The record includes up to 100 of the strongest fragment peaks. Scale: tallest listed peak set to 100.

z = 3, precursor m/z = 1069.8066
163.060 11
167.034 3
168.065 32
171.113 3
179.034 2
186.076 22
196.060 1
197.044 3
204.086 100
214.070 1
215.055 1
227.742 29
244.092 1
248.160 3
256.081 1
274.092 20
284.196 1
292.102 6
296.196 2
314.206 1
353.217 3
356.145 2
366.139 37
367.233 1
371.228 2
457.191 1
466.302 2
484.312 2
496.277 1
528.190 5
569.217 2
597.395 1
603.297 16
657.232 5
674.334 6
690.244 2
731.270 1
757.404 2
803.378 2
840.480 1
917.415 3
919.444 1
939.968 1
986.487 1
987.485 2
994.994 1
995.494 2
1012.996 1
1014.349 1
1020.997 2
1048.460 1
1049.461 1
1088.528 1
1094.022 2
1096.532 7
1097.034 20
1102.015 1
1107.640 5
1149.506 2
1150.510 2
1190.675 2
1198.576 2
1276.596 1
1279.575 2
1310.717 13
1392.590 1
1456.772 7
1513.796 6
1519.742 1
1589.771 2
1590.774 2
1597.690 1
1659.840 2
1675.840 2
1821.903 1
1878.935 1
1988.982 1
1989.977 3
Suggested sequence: AVISLLNETMNEAPEETK plus an N-glycan near 1216 Da; its composition is open, taking the precursor as the M+2 isotope peak, good
Neutral mass: 3206.398 Da
Fragment assignments: {"168.065": "HexNAc-2H2O oxonium", "171.113": "b2", "186.076": "HexNAc-H2O oxonium", "204.086": "HexNAc oxonium", "244.092": "int. NE", "248.160": "y2", "284.196": "b3", "296.196": "int. ISL-H2O", "314.206": "int. ISL", "353.217": "b4-H2O", "356.145": "int. PEE", "366.139": "HexHexNAc oxonium", "371.228": "b4", "457.191": "int. PEET", "466.302": "b5-H2O", "484.312": "b5", "528.190": "Hex2HexNAc oxonium", "597.395": "b6", "603.297": "y5", "674.334": "y6", "803.378": "y7", "840.480": "b8", "917.415": "y8", "994.994": "Y0++", "995.494": "Y0++ 13C", "1048.460": "y9", "1049.461": "y9 13C", "1096.532": "Y1++", "1149.506": "y10", "1150.510": "y10 13C", "1392.590": "y12", "1988.982": "Y0"}

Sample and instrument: Proteins were cut into peptides with trypsin. Note that fragmentation was by HCD.